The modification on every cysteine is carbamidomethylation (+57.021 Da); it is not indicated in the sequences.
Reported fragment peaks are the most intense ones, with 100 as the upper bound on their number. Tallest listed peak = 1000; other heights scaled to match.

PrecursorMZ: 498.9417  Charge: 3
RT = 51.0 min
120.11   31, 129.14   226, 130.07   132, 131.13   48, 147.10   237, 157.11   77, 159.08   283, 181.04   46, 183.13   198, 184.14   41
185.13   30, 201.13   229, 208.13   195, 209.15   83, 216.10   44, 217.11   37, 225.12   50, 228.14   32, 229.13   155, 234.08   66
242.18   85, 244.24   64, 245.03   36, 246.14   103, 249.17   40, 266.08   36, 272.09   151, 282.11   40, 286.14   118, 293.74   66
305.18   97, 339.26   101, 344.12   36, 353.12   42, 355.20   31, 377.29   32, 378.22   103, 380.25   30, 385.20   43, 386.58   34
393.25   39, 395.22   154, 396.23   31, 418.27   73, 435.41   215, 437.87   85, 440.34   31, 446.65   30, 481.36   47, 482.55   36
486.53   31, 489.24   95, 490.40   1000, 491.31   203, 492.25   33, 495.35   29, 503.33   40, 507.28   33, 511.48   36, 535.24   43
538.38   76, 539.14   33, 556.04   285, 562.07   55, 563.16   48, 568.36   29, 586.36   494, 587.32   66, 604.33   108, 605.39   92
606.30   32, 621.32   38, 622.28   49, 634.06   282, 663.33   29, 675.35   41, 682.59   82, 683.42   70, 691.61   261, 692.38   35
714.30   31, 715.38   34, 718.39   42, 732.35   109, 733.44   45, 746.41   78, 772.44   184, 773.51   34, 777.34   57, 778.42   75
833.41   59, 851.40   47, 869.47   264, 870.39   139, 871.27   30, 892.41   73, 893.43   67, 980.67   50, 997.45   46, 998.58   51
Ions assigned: y1 147.10; y2 246.14; y3 393.25; y4 490.40; y5 604.33; y6 732.35; y7 869.47; y7^2 435.41; y8 997.45; y9^2 556.04; y11^2 634.06; y12^2 691.61; b2 229.13; b3 286.14; b4 385.20; y1-18 129.14; y2-18 228.14; y5-18 586.36; y12-18^2 682.59; a2 201.13; imm(F) 120.11; y4 M+1 491.31; y6 M+1 733.44; y7 M+1 870.39
Putative peptide: LDGVIQHQNPFVK
Reliability: very strong
Lower-ranked matches: nothing close
Elemental formula: C68H107N19O19 | Precursor error: +2.8 ppm | Bond coverage: 12 of 12 | Measured neutral mass: 1493.803 Da | Stretches of unproven order: none

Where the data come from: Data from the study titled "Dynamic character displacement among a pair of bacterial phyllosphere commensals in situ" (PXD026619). Species listed for the study: Rhizobium sp. Leaf68 and Sphingomonas sp. Leaf257. Protease used: trypsin. Fragment spectra were generated by HCD and measured on Orbitrap Fusion. Fragments were measured at unit resolution, so match them within 0.5 m/z.